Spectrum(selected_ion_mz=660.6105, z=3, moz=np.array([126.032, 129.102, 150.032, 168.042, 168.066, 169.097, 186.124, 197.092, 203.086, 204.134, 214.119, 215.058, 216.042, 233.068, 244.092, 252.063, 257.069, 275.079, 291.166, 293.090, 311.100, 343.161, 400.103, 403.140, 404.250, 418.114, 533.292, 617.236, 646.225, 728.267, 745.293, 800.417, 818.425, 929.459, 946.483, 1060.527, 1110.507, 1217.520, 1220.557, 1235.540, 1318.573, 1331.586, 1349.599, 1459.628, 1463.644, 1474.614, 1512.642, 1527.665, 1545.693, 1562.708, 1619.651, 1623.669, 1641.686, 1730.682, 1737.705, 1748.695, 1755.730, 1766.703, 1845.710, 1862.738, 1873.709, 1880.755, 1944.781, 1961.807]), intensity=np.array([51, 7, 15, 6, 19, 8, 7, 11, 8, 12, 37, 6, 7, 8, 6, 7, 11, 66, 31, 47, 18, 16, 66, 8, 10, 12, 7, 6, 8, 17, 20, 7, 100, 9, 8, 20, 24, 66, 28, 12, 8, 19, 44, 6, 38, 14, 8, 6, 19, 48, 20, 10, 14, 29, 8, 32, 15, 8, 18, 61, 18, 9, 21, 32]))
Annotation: y1-H2O 129.102; y2-H2O 186.124; y2 204.134; b2-H2O 257.069; b2 275.079; y12-H2O 1331.586; y12 1349.599; y13 1463.644
Best hit: NC[Carbamidomethyl]EINMC[Carbamidomethyl]SPNPC[Carbamidomethyl]KNGGK (90%)
Precursor mass error: -1.1 ppm
Share of listed intensity explained: 15%
Bonds covered: 4 of 16
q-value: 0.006
Source protein: EGF-like domain-containing protein (A0A913YSN6)
Position in protein: 222-238
Neutral mass: 1978.810 Da
Order taken from the database: N1-C2, E3-I4, M6-G15, G16-K17

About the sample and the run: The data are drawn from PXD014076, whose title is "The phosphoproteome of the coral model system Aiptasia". The biological source of the sample is Exaiptasia diaphana. Sample conditions: material: whole anemones; extract: TiO2 phosphopeptide enrichment after high pH fractionation. Proteins were digested with trypsin. Fragment peaks have been charge-reduced to 1+ wherever their charge could be determined.